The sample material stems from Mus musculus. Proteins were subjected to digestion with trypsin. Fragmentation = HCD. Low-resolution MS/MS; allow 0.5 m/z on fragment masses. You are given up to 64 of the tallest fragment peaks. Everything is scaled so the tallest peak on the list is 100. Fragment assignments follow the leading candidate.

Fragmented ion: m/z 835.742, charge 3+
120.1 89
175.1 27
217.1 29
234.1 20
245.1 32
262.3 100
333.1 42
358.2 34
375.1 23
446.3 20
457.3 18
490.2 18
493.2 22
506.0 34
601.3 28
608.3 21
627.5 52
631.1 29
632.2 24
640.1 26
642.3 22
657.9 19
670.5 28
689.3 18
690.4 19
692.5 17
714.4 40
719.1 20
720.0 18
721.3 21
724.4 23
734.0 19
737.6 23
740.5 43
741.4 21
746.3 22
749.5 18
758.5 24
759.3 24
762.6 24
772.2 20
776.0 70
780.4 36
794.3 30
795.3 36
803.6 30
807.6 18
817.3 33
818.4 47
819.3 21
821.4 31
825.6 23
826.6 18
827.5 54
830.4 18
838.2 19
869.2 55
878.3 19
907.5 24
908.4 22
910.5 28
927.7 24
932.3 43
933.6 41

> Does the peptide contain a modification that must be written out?
Yes. To report: carbamidomethylation on C4 and carbamidomethylation on K17.

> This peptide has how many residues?
21 residues.

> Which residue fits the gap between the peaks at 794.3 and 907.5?
They sit 113.2 apart, and that matches leucine or isoleucine (L/I) (residue mass 113.1).

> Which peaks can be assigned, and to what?
- y_1 +R, 175.1
- y_3 +LS, 375.1
- y_4 +A, 446.3
- y_6 +YK[Carbamidomethyl], 794.3
- y_7 +I, 907.5
- y_12^2, 740.5
- y_13^2 +A, 776.0
- y_14^2 +V, 825.6
- y_15^2 +S, 869.2
- y_16^2 +E, 933.6
- b_3 +FNA, 333.1
- b_4 +C[Carbamidomethyl], 493.2
- b_5 +F, 640.1
- b_7-H2O, 838.2
- a_2, 234.1
- y_2 or b_2, 262.3
- immonium F, 120.1

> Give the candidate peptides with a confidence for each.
{"FNAC[Carbamidomethyl]FESVATNIDEIYK[Carbamidomethyl]ALSR": "85%"}

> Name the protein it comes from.
Structural maintenance of chromosomes protein 1A (Smc1a, Q9CU62), residues 1070 to 1090.